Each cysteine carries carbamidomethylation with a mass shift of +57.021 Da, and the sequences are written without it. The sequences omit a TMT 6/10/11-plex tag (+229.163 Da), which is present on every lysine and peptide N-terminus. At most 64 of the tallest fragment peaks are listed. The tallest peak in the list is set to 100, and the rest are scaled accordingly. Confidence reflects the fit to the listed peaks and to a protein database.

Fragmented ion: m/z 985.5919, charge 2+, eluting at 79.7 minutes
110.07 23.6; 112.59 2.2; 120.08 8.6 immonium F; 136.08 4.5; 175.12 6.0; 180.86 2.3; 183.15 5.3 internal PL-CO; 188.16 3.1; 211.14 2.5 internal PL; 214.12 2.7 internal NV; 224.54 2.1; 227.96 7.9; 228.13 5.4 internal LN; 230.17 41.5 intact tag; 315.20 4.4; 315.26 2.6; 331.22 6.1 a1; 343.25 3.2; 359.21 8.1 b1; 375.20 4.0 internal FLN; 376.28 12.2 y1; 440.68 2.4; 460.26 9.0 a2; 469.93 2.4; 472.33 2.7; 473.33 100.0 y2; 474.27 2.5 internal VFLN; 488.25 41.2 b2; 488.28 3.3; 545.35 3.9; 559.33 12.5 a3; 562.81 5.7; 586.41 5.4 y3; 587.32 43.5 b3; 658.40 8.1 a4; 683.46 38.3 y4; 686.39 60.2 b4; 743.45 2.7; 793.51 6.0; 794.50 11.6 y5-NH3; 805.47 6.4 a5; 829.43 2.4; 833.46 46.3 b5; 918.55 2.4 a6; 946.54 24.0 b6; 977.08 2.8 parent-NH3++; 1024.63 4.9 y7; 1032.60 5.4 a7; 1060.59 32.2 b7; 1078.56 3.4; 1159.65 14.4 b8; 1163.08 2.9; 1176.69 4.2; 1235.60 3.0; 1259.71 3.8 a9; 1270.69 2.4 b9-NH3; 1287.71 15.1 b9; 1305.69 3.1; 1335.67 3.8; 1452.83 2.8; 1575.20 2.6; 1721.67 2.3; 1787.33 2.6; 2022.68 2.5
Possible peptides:
- EEVVFLNVQPLPK (0.99)
Modified residues: only the fixed ones; Theoretical neutral mass: 1969.1654 Da; Matched intensity: 82%; Backbone bonds with an ion: 12 of 12; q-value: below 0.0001; Protein match: Bent, isoform F (bt, D1YSG0); Observed mass: 1969.169 Da; Order not fixed by the main ion series: none

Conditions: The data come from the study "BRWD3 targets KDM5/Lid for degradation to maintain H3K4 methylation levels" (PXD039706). The sample was sourced from Drosophila melanogaster. Experimental condition: material: embryos; time: 18-24 h after egg laying; extract: anti-HA immunoprecipitation; mixed conditions: BRWD3-HA IP and Oregon-R control IP, 3 replicates each. Proteins were digested with trypsin. The instrument in this experiment was Orbitrap Fusion; ions were fragmented by HCD.